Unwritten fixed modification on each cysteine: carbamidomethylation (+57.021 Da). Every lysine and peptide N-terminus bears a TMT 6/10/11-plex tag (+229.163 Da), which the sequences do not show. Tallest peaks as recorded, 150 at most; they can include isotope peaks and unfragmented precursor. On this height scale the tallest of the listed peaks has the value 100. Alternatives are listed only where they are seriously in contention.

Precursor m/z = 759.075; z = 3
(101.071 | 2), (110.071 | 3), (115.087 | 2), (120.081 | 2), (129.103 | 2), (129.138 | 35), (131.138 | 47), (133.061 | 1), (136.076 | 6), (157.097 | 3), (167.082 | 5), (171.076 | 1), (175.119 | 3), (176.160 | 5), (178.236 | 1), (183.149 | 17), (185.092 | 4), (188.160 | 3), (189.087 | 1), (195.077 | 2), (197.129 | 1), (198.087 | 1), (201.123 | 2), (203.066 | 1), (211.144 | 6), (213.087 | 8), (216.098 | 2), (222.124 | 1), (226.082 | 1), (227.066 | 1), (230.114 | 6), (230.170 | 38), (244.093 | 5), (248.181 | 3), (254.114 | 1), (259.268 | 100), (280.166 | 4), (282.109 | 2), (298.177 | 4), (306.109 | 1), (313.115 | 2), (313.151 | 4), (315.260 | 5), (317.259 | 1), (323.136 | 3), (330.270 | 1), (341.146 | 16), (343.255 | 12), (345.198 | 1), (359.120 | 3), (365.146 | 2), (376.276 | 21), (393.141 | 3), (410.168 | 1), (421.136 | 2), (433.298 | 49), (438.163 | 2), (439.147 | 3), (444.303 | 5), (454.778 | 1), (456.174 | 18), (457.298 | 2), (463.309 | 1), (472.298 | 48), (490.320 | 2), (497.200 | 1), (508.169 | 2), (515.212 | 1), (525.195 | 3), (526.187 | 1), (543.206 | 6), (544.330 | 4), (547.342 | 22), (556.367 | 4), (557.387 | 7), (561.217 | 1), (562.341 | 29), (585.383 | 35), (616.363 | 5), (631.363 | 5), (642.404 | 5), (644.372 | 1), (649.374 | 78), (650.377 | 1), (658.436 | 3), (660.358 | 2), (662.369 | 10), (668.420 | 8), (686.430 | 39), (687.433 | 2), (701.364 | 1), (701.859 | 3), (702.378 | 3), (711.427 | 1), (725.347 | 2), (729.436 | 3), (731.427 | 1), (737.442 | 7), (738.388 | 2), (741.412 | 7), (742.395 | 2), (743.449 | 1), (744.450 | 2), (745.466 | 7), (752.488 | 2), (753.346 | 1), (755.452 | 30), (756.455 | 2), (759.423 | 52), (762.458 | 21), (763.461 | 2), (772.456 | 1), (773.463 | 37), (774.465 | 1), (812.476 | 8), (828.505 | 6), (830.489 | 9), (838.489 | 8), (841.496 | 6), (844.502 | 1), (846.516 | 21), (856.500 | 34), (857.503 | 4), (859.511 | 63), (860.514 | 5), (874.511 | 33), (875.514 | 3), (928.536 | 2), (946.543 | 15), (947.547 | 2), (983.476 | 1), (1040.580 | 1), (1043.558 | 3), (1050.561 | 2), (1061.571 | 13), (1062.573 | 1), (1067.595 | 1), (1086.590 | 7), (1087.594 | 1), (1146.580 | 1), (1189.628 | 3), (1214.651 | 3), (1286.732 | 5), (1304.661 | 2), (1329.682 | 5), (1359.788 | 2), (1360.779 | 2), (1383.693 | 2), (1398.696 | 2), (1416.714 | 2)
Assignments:
- y1 +K, 376.276
- y2 +G, 433.298
- y3 +E, 562.341
- y4 +S, 649.374
- y5 +L, 762.458
- y6 +P, 859.511
- y7 +S, 946.543
- y8 +D, 1061.571
- y9 +Q, 1189.628
- y10 +N(deam), 1304.661
- y11^2 +P, 701.364
- b1 +L, 343.255
- b2 +E, 472.298
- b3 +I, 585.383
- b4 +T, 686.430
- b5 +S, 773.463
- b6 +T, 874.511
- b8 +PN(deam), 1086.590
- b9 +Q, 1214.651
- b10 +D, 1329.682
- b11 +S, 1416.714
- y3-H2O, 544.330
- y4-H2O, 631.363
- y5-H2O, 744.450
- y6-H2O, 841.496
- y7-H2O, 928.536
- y8-H2O, 1043.558
- y11-H2O, 1383.693
- b4-H2O, 668.420
- b5-H2O, 755.452
- b6-H2O, 856.500
- b11-H2O, 1398.696
- a1, 315.260
- a2, 444.303
- a3, 557.387
- a4, 658.436
- a5, 745.466
- a6, 846.516
- internal-SP-CO, 157.097
- internal-SP-H2O, 167.082
- internal-TS-H2O, 171.076
- internal-PL-CO, 183.149
- internal-SP, 185.092
- internal-TS, 189.087
- internal-LS, 201.123
- internal-DS, 203.066
- internal-PL, 211.144
- internal-PN(deam), 213.087
- internal-N(deam)Q-CO, 216.098
- internal-N(deam)Q, 244.093
- internal-SPL-H2O, 280.166
- internal-SPL, 298.177
- internal-PN(deam)Q, 341.146
- internal-N(deam)QD, 359.120
- internal-PN(deam)QD, 456.174
- internal-PN(deam)QDS, 543.206
- immonium Q, 101.071
- cleaved tag, 230.170
- reporter, 129.138
- reporter, 131.138
- y4 M+1, 650.377
- b4 M+1, 687.433
- b5-H2O M+1, 756.455
- y5 M+1, 763.461
- b5 M+1, 774.465
- b6-H2O M+1, 857.503
- y6 M+1, 860.514
- b6 M+1, 875.514
- y7 M+1, 947.547
- y8 M+1, 1062.573
- b8 M+1, 1087.594
Proposed sequence: LEITSTPN(deam)QDSPLSEGK (prob. 98%)
Modifications: deamidation on N8
Chemical formula: C92[13C]8H165N21[15N]2O36
Monoisotopic mass: 2274.1997 Da
Bond coverage: 16 of 16
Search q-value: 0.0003
Species: Bacillus subtilis
Observed mass: 2274.203 Da
Order not fixed by the main ion series: none

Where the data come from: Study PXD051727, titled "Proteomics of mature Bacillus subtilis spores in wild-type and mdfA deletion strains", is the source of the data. The sample analysed here came from Bacillus subtilis PY79. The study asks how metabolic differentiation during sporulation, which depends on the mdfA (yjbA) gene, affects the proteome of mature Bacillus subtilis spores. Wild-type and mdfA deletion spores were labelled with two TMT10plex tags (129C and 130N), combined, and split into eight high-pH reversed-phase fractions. Recorded for this sample: strain: PY79; material: mature spores; extract: high pH reversed-phase peptide fraction; fraction: 2. Peptides were generated by digestion with trypsin. The instrument used was Orbitrap Fusion.